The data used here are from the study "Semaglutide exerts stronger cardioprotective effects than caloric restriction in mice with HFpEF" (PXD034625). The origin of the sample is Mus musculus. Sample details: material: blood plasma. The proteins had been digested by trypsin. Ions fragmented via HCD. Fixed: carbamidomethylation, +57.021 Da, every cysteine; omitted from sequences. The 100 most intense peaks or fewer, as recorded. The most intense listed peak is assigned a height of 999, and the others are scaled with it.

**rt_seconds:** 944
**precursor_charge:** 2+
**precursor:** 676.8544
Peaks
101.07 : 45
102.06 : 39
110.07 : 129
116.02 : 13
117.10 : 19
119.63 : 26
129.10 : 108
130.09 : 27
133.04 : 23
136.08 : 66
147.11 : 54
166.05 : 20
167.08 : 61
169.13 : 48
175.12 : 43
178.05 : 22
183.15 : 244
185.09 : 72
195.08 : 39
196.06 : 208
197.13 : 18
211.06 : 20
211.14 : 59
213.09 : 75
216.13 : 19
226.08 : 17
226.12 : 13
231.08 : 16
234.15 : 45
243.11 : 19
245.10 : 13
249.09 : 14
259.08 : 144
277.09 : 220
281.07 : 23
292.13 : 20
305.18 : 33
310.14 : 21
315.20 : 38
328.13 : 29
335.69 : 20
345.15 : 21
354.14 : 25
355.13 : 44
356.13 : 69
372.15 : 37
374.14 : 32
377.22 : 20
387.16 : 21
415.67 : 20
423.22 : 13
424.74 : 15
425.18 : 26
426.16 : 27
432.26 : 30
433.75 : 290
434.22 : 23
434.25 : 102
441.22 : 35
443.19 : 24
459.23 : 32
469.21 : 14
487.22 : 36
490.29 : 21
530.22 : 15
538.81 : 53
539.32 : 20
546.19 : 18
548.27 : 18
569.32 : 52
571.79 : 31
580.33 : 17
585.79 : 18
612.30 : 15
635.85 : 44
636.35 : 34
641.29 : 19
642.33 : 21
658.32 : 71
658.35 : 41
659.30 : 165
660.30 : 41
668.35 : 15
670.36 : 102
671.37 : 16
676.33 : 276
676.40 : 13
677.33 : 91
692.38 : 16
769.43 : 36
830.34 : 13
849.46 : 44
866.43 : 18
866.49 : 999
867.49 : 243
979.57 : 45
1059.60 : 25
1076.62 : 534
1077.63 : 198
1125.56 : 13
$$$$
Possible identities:
  EM[Oxidation]PLPVTHSAVR (confidence 99%)
Modifications: oxidation on M2
Formula: C58H97N17O18S
Precursor mass error: +1.8 ppm
Share of listed intensity explained: 63%
Bond coverage: 8 of 11
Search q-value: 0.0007
From protein: Pregnancy zone protein (Pzp, Q61838)
Organism: Mus musculus
Cleavage: one end was not made by the enzyme
Residues whose order the peaks leave open: E1-M2, S9-V11
Annotated peaks: y8 866.49, y10 1076.62, y8^2+ 433.75, int. PL-28 183.15, y8 isotope 867.49, b2 277.09, y10 isotope 1077.63, b2-18 259.08, immonium H 110.07, y8^2+ isotope 434.25, y6 670.36, b2-64 213.09, b3-18 356.13, int. PL 211.14, y10^2+ 538.81, y5 569.32, int. PV-28 169.13, y9 979.57, y8-17 849.46, y1 175.12, a1 102.06, b4 487.22, y7 769.43, b3 374.14, a4 459.23, y4 432.26, y10-17 1059.60, b3-64 310.14, y9^2+ 490.29, y6^2+ 335.69, y10^2+ isotope 539.32, int. PV 197.13, y6 isotope 671.37, y8-18^2+ 424.74, a2 249.09, b4-18 469.21, int. M[Oxidation]P 245.10, b4-64 423.22